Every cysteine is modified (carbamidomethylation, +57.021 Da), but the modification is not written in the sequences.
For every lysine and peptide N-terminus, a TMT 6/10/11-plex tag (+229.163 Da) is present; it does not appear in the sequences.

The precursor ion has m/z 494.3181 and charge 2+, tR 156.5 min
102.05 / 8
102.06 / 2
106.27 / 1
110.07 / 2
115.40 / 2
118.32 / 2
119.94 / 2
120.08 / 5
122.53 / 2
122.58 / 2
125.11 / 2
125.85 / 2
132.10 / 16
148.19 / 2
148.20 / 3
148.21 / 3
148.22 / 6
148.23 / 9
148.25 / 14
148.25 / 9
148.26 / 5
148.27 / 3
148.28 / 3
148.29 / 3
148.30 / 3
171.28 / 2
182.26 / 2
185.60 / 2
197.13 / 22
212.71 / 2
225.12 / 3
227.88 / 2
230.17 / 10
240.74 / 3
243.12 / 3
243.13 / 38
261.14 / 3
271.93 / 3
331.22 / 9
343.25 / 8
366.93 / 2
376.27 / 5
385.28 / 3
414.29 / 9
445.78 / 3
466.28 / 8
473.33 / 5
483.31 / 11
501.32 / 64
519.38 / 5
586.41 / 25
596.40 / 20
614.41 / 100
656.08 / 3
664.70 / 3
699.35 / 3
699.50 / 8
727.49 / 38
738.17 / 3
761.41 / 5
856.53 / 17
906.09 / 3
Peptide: LASLIEI (prob. 50%); else LASLLEL (prob. 50%)
I/L variants: identical fragment masses.
Fragment assignments, taking the likeliest candidate: 132.10 = y1, 261.14 = y2, 343.25 = b1, 414.29 = b2, 501.32 = b3, 614.41 = b4, 727.49 = b5, 856.53 = b6, 243.13 = y2-H2O, 483.31 = b3-H2O, 596.40 = b4-H2O, 473.33 = a3, 586.41 = a4, 699.50 = a5, 102.05 = immonium E, 230.17 = cleaved tag

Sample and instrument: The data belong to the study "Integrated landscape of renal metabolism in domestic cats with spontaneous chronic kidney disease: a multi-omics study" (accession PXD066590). In terms of species, the sample is from Felis catus. Recorded for this sample: material: kidney medulla. Peptides were generated by digestion with trypsin. Analysis was carried out on Orbitrap Fusion Lumos.